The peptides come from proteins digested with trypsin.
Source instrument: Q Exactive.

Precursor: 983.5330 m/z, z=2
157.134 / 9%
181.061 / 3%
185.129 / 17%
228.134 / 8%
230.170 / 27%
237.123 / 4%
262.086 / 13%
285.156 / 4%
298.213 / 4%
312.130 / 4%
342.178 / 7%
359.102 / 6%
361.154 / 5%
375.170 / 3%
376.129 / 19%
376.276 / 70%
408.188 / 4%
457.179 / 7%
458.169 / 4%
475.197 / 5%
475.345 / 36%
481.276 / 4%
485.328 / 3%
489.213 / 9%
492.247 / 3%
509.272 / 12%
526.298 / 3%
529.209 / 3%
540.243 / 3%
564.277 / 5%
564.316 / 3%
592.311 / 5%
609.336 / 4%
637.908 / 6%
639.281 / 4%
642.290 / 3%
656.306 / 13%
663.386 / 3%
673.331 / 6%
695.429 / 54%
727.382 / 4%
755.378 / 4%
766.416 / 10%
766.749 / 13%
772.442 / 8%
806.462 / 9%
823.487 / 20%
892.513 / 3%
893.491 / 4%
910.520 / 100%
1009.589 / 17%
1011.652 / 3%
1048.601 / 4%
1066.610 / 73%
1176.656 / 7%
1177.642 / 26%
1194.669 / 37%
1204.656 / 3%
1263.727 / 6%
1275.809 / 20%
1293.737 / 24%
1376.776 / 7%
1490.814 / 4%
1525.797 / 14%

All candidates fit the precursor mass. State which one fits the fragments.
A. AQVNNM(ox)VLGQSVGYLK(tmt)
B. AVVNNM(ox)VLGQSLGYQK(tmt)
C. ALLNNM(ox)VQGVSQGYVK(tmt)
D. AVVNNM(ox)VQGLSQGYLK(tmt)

C, sequence ALLNNM(ox)VQGVSQGYVK(tmt).

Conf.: 0.99
Ions assigned: 157.13 a(2), 185.13 b(2), 228.13 int. LN, 230.17 tag ion, 262.09 int. NM(ox), 285.16 int. VQG, 298.21 b(3), 342.18 int. LNN, 361.15 int. NM(ox)V, 375.17 int. M(ox)VQ, 376.13 int. NNM(ox), 376.28 y(1), 475.20 int. NNM(ox)V, 475.35 y(2), 489.21 int. LNNM(ox), 509.27 b(5)-NH3, 526.30 b(5), 609.34 b(6)-CH4SO, 656.31 b(6)-NH3, 673.33 b(6), 695.43 y(4), 755.38 b(7)-NH3, 806.46 y(5)-NH3, 823.49 y(5), 892.51 y(6)-H2O, 893.49 y(6)-NH3, 910.52 y(6), 1009.59 y(7), 1048.60 y(8)-H2O, 1066.61 y(8), 1176.66 y(9)-H2O, 1177.64 y(9)-NH3, 1194.67 y(9), 1293.74 y(10), 1376.78 y(11)-CH4SO, 1490.81 y(12)-CH4SO